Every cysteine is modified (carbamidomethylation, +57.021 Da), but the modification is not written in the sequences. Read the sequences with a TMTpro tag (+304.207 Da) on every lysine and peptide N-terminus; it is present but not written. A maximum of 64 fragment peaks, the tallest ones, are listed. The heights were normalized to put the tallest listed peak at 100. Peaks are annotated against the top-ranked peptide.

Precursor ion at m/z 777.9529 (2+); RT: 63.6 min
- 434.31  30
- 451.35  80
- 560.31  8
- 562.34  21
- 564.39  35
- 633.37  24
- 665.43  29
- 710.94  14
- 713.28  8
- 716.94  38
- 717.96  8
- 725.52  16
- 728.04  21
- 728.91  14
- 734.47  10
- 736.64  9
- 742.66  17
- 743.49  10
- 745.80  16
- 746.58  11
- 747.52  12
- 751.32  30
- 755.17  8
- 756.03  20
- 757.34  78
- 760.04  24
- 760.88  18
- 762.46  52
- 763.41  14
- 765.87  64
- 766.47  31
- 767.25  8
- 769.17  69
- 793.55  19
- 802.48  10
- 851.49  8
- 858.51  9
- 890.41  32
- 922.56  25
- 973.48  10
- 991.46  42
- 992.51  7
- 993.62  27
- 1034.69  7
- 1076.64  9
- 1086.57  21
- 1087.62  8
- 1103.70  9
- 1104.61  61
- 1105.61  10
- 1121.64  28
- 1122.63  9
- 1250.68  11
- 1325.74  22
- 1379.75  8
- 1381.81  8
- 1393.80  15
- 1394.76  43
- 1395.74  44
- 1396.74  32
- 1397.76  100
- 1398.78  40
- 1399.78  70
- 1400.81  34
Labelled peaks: 451.35 y1 | 564.39 y2 | 665.43 y3 | 793.55 y4 | 922.56 y5 | 993.62 y6 | 1121.64 y7 | 434.31 b1 | 562.34 b2 | 633.37 b3 | 762.46 b4 | 890.41 b5 | 991.46 b6 | 1104.61 b7 | 973.48 b6-H2O | 1086.57 b7-H2O | 1076.64 a7 | 769.17 p-H2O++ | 763.41 b4 isotope | 992.51 b6 isotope | 1105.61 b7 isotope | 1122.63 y7 isotope
Candidate sequences: {"EQAEQTLK": 0.99}
Bond coverage: 7 of 7
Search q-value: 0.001
From protein: Dachshund homolog 1 (DACH1, Q9UI36)
Protein positions: 704-711
Protein's organism: Homo sapiens
Residues the ladder does not order: none

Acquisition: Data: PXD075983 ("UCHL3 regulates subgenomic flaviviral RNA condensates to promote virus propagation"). Source species: Homo sapiens. Conditions of this sample: strain: HEK293; material: streptavidin pulldown of cell lysate; extract: biotinylated proteins (BASU proximity labelling, streptavidin enrichment); mixed conditions: ZIKV sfRNA-BoxB or control RNA motif, Zika virus or mock infection. The peptides come from proteins digested with trypsin. Spectra were acquired by CID fragmentation; the instrument was Q Exactive HF. MS2 resolution: low (0.5 m/z tolerance).